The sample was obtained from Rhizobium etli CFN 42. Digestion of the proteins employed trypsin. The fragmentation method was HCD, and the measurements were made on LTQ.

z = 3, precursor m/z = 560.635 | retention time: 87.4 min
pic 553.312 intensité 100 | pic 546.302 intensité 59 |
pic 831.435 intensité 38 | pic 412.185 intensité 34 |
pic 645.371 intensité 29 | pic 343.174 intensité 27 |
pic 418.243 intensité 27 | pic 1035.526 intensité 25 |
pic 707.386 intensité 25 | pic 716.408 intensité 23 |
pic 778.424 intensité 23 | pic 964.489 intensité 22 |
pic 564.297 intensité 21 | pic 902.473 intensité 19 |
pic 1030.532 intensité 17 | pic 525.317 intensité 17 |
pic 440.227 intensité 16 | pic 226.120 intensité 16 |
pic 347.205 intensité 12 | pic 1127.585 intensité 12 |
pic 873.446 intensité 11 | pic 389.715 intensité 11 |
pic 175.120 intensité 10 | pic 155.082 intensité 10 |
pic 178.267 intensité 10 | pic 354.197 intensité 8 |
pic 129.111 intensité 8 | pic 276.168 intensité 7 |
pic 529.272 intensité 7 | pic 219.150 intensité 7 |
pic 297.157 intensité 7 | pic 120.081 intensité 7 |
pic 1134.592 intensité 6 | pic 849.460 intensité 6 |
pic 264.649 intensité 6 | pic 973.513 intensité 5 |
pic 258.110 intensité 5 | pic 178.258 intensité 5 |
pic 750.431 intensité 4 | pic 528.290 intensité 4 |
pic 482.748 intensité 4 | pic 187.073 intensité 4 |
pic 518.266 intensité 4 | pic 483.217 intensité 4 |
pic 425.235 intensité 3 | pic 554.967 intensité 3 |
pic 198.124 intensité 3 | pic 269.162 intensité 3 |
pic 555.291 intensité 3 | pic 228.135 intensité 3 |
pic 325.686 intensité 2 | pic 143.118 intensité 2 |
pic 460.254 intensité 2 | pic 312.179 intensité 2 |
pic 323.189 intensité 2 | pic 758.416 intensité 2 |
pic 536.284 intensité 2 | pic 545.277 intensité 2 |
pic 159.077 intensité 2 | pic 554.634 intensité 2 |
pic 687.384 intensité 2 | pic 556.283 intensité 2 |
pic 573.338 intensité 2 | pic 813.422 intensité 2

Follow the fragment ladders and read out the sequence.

Precursor neutral mass is 1678.883 Da (m/z 560.635, charge state 3+).

y series, C-terminal residue first, counted from water plus a proton (19.018):
y1 175.120: +156.102 = R
y2 276.168: +101.048 = T
y3 347.205: +71.037 = A
y4 418.243: +71.038 = A
y5 546.302: +128.059 = Q
y6 645.371: +99.069 = V
y7 716.408: +71.037 = A
y8 831.435: +115.027 = D
y9 902.473: +71.038 = A
y10 973.513: +71.040 = A
y11 1030.532: +57.019 = G
y12 1127.585: +97.053 = P
Last y ion to whole peptide (MH+): 552.31 = an open gap

b series, N-terminal residue first, counted from a proton (1.007):
b(n) 343.174: +342.167 = possibly R + W
b(n) 440.227: +97.053 = P
b(n) 553.312: +113.085 = L/I
b(n) 707.386: +154.074 = possibly G + P
b(n) 778.424: +71.038 = A
b(n) 849.460: +71.036 = A
b(n) 964.489: +115.029 = D
b(n) 1035.526: +71.037 = A
b(n) 1134.592: +99.066 = V

Together the steps give [342.167]PLPGAADAVQAATR, with each open stretch written as its mass. Mass does not tell L from I, so L stands for either.

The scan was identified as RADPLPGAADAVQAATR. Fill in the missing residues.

342.167 Da is RAD, whose residues add up to 342.165.
The peptide's calculated mass is 1678.875 Da.

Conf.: almost certain
Assignments:
int(PG): 155.08
int(AD-28): 159.08
y1: 175.12
int(AD): 187.07
int(PGA): 226.12
int(VQ): 228.14
int(AAD): 258.11
y5-18^2: 264.65
y2: 276.17
int(PGAA): 297.16
y6^2: 323.19
b6^2: 325.69
b3: 343.17
y3: 347.21
b7^2: 354.20
b8^2: 389.72
int(PGAAD): 412.19
y4: 418.24
b9^2: 425.24
b4: 440.23
b10^2: 482.75
b11^2: 518.27
a5: 525.32
y5-18: 528.29
y5-17: 529.27
b5-17: 536.28
y5: 546.30
b5: 553.31
p-18^3: 554.63
p-18^3 isotope: 554.97
y12-18^2: 555.29
y12^2: 564.30
y6: 645.37
b7: 707.39
y7: 716.41
a8: 750.43
b8: 778.42
y8-18: 813.42
y8: 831.44
b9: 849.46
y9: 902.47
b10: 964.49
y10: 973.51
y11: 1030.53
b11: 1035.53
y12: 1127.59
b12: 1134.59